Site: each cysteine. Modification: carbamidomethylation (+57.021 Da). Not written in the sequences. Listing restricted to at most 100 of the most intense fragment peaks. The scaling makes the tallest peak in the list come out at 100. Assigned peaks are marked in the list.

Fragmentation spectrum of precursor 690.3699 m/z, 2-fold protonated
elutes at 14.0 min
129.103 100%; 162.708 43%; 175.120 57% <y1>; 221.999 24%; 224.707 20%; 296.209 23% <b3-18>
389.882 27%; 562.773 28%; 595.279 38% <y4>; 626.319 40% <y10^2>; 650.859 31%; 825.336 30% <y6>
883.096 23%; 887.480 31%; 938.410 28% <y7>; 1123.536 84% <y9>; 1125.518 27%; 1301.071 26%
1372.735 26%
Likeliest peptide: KKGKLDDYQER (confidence 99%)
PTMs: none | Formula: C59H98N18O20 | Theoretical neutral mass: 1378.7205 Da | Error: +3.5 ppm | Matched intensity: 43% | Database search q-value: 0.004 | Protein's organism: Homo sapiens | Residues the ladder does not order: G3-K4, Y8-E10

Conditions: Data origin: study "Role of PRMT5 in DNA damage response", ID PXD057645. The sample originates from Homo sapiens. Protease: trypsin. Data were collected with HCD fragmentation on Orbitrap Exploris 240.